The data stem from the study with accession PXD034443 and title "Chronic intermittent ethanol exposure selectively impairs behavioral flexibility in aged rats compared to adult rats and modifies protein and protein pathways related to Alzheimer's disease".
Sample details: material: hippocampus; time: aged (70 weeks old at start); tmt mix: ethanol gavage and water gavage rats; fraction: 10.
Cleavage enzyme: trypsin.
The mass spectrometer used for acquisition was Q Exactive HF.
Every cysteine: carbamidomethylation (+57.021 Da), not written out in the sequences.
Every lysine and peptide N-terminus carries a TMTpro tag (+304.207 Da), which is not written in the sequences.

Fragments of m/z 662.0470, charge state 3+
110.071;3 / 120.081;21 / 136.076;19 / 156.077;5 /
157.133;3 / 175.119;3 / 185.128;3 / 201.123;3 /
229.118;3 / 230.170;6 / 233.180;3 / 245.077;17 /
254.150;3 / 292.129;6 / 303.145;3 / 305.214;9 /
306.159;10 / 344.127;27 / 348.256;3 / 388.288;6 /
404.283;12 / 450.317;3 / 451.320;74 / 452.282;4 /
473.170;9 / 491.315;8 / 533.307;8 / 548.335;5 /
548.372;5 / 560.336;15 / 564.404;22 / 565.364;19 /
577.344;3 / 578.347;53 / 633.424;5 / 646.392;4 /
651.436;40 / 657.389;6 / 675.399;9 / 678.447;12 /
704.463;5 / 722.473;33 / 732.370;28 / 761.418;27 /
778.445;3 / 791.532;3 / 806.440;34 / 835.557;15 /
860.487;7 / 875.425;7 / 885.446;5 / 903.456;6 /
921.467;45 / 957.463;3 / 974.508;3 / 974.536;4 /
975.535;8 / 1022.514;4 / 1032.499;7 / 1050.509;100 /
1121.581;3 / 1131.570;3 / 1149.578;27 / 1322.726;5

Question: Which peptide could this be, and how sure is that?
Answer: VSSPMDEVLASLK (99%)

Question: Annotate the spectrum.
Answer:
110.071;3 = ? / 120.081;21 = ? / 136.076;19 = ? / 156.077;5 = ? /
157.133;3 = internal-LA-CO / 175.119;3 = ? / 185.128;3 = internal-LA / 201.123;3 = internal-SL /
229.118;3 = internal-EV / 230.170;6 = ? / 233.180;3 = ? / 245.077;17 = internal-DE /
254.150;3 = ? / 292.129;6 = ? / 303.145;3 = ? / 305.214;9 = tag ion /
306.159;10 = ? / 344.127;27 = internal-PMD / 348.256;3 = ? / 388.288;6 = ? /
404.283;12 = b1 / 450.317;3 = ? / 451.320;74 = y1 / 452.282;4 = ? /
473.170;9 = internal-PMDE / 491.315;8 = b2 / 533.307;8 = ? / 548.335;5 = ? /
548.372;5 = ? / 560.336;15 = b3-H2O / 564.404;22 = y2 / 565.364;19 = ? /
577.344;3 = ? / 578.347;53 = b3 / 633.424;5 = y3-H2O / 646.392;4 = ? /
651.436;40 = y3 / 657.389;6 = b4-H2O / 675.399;9 = b4 / 678.447;12 = ? /
704.463;5 = y4-H2O / 722.473;33 = y4 / 732.370;28 = ? / 761.418;27 = ? /
778.445;3 = a5 / 791.532;3 = ? / 806.440;34 = b5 / 835.557;15 = y5 /
860.487;7 = ? / 875.425;7 = ? / 885.446;5 = ? / 903.456;6 = b6-H2O /
921.467;45 = b6 / 957.463;3 = ? / 974.508;3 = ? / 974.536;4 = ? /
975.535;8 = ? / 1022.514;4 = a7 / 1032.499;7 = b7-H2O / 1050.509;100 = b7 /
1121.581;3 = a8 / 1131.570;3 = b8-H2O / 1149.578;27 = b8 / 1322.726;5 = ?

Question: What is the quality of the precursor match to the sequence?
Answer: Error in ppm: -0.8 (calculated m/z 662.0475).